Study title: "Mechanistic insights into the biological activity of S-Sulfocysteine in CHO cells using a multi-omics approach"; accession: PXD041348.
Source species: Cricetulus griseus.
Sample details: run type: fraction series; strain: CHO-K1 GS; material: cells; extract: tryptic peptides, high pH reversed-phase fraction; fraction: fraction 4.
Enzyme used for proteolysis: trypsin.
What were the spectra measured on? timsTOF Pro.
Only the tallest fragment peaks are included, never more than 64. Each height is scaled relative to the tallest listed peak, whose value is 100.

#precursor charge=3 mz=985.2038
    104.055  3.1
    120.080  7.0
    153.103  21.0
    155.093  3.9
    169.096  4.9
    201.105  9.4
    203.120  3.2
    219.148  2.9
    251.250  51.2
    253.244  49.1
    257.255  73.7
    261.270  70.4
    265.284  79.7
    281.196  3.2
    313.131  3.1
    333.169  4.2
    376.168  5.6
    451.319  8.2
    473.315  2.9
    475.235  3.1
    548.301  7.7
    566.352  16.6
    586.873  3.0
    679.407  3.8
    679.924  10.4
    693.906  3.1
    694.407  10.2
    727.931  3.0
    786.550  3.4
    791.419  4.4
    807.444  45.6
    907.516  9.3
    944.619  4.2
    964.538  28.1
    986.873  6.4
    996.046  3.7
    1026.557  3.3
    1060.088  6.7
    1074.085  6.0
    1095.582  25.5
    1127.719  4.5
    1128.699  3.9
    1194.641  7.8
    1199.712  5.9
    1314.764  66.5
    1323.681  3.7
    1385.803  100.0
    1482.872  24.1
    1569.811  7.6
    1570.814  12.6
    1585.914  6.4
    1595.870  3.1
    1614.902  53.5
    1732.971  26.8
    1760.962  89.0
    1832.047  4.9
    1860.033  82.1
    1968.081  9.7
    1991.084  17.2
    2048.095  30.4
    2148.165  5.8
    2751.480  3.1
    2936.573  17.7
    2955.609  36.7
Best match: unknown
Observed mass: 2952.590 Da